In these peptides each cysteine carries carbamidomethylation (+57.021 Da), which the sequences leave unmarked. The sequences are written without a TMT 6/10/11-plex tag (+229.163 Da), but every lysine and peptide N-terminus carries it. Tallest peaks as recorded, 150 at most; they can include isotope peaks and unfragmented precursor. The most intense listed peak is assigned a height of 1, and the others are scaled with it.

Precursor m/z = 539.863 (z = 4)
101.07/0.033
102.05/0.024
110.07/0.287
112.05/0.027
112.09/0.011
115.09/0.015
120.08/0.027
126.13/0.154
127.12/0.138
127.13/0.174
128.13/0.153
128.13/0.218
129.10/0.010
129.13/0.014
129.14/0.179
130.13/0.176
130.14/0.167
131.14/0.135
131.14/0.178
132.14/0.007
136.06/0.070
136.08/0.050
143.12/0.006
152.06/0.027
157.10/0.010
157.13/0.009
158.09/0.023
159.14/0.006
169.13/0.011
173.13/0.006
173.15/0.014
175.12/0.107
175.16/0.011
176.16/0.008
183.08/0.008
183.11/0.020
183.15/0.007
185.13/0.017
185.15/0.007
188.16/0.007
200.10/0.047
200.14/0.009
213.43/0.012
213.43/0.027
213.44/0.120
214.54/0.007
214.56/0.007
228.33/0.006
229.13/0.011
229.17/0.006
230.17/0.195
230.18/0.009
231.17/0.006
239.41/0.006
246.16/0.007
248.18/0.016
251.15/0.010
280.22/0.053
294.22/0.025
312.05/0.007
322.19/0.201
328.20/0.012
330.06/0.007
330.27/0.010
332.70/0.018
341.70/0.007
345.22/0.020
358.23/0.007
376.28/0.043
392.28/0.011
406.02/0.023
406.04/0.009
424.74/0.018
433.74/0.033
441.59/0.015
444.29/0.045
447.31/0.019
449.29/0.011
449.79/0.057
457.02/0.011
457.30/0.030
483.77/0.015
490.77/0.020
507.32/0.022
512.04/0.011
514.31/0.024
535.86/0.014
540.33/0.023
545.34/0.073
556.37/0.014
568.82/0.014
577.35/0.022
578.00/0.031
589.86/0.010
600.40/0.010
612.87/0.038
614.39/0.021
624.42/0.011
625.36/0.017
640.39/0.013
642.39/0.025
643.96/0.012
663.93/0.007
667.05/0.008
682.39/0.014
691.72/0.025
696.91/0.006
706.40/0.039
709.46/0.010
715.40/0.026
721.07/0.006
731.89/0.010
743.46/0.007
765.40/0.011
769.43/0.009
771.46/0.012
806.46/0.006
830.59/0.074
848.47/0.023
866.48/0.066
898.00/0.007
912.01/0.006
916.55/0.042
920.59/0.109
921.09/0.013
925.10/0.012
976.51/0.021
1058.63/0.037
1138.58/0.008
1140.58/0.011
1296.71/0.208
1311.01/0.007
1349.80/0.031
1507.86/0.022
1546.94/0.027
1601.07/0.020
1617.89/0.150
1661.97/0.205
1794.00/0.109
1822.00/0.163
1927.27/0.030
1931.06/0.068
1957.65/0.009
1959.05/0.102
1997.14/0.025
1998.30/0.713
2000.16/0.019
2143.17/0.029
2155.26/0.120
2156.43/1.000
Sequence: GGIVSQVKVPKK (confidence 90%)
Modifications: only the fixed ones
Formula: C88[13C]16H182N20[15N]4O23
Observed mass: 2155.423 Da
Residues whose order the peaks leave open: G1-I3, S5-Q6, P10-K11
Explained peaks:
- imm(Q), 101.07
- reporter ion, 126.13
- reporter ion, 127.12
- reporter ion, 127.13
- reporter ion, 128.13
- reporter ion, 128.13
- reporter ion, 129.13
- reporter ion, 129.14
- reporter ion, 130.13
- reporter ion, 130.14
- reporter ion, 131.14
- reporter ion, 131.14
- reporter ion 13C, 132.14
- cleaved tag, 230.17
- cleaved tag 13C, 231.17
- y1, 376.28
- b3, 457.30
- b4, 556.37
- b8++, 614.39
- y5++, 643.96
- b9++, 663.93
- a6, 743.46
- b6, 771.46
- y3, 830.59
- y8, 1601.07
- parent, 2156.43

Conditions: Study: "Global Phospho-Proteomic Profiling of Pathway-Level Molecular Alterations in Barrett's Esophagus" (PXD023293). Species: Homo sapiens. Recorded for this sample: material: esophageal biopsy; multiplexed: Barrett's esophagus, paired adjacent normal and non-Barrett's control biopsies. Proteins were cut into peptides with trypsin. Data acquired on Q Exactive HF-X. Multiply charged fragments may be listed at their singly charged m/z, since the data were charge-deconvoluted.